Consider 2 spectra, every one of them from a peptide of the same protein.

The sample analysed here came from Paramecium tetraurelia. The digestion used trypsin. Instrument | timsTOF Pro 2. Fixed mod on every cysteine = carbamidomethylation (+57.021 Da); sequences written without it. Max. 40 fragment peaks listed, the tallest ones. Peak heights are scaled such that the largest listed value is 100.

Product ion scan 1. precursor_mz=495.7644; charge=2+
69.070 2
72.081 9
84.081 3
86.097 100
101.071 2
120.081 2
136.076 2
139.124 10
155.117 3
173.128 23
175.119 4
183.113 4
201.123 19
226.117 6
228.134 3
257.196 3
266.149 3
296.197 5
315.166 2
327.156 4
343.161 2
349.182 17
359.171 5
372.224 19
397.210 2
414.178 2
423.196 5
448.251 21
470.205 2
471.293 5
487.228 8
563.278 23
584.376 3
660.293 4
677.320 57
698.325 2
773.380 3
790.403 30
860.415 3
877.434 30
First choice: LSINDVSSR
Match probability: 0.99
Fragment assignments: 175.119 (y1 +R) | 349.182 (y3 +SS) | 448.251 (y4 +V) | 563.278 (y5 +D) | 677.320 (y6 +N) | 790.403 (y7 +I) | 877.434 (y8 +S) | 201.123 (b2 +LS) | 660.293 (y6-NH3) | 773.380 (y7-NH3) | 860.415 (y8-NH3) | 183.113 (b2-H2O) | 296.197 (b3-H2O) | 173.128 (a2) | 228.134 (int. IN) | 315.166 (int. SIN) | 343.161 (int. IND) | 72.081 (imm V) | 86.097 (imm L/I)

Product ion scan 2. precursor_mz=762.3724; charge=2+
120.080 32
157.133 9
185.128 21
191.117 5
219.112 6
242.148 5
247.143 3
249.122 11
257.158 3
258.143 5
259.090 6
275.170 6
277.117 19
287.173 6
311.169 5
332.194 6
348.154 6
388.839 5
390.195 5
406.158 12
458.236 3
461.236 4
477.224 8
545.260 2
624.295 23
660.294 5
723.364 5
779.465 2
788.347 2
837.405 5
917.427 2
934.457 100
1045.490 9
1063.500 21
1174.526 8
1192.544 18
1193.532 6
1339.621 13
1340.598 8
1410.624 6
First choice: IAFEEPNVFSDQK
Match probability: 0.99
Fragment assignments: 275.170 (y2 +QK) | 390.195 (y3 +D) | 477.224 (y4 +S) | 624.295 (y5 +F) | 723.364 (y6 +V) | 837.405 (y7 +N) | 934.457 (y8 +P) | 1063.500 (y9 +E) | 1192.544 (y10 +E) | 1339.621 (y11 +F) | 185.128 (b2 +IA) | 332.194 (b3 +F) | 461.236 (b4 +E) | 257.158 (y2-H2O) | 258.143 (y2-NH3) | 917.427 (y8-NH3) | 1045.490 (y9-H2O) | 1174.526 (y10-H2O) | 157.133 (a2) | 191.117 (int. AF-CO) | 219.112 (int. AF) | 247.143 (int. VF) | 249.122 (int. FE-CO) | 259.090 (int. EE) | 277.117 (int. FE) | 311.169 (int. PNV) | 348.154 (int. AFE) | 406.158 (int. FEE) | 458.236 (int. PNVF) | 660.294 (int. PNVFSD) | 120.080 (imm F)

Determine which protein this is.
SWIRM domain-containing protein (GSPATT00006560001, A0C5J4).

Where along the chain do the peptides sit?
LSINDVSSR (470-478), IAFEEPNVFSDQK (479-491).

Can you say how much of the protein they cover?
Covered: 22 of 624 residues = 4%.